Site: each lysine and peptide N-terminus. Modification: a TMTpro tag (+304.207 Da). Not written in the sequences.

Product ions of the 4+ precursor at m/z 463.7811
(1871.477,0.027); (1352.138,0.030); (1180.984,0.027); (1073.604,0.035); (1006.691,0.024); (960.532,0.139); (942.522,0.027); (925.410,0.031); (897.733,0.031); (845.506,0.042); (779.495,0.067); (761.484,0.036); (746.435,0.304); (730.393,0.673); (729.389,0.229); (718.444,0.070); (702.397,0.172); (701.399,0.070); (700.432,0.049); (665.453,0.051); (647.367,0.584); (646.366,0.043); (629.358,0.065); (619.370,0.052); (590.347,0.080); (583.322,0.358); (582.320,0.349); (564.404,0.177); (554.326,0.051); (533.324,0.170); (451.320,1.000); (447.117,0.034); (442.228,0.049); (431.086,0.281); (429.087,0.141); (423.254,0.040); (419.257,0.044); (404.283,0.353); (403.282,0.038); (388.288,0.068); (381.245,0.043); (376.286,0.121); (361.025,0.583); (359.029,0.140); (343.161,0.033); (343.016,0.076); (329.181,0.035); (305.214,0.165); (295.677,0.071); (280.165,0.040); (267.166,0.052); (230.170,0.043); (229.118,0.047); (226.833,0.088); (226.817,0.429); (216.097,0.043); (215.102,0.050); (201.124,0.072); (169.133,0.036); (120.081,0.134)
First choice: VEGGVVDLNTLK
Posterior probability: 0.99
Calculated mass: 1851.0963 Da
Error: -0.5 ppm
Explained intensity: 44%
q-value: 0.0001
Interpreted peaks:
- 451.320: y(1)+
- 564.404: y(2)+
- 665.453: y(3)+
- 779.495: y(4)+
- 404.283: b(1)+
- 533.324: b(2)+
- 590.347: b(3)+
- 647.367: b(4)+
- 746.435: b(5)+
- 845.506: b(6)+
- 960.532: b(7)+
- 761.484: y(4)-H2O+
- 381.245: y(4)-H2O++
- 629.358: b(4)-H2O+
- 942.522: b(7)-H2O+
- 376.286: a(1)+
- 619.370: a(4)+
- 718.444: a(5)+
- 329.181: int. LNT
- 343.161: int. DLN
- 442.228: int. VDLN
- 305.214: intact tag

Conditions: The digest was prepared with trypsin. MS instrument: Orbitrap Fusion Lumos.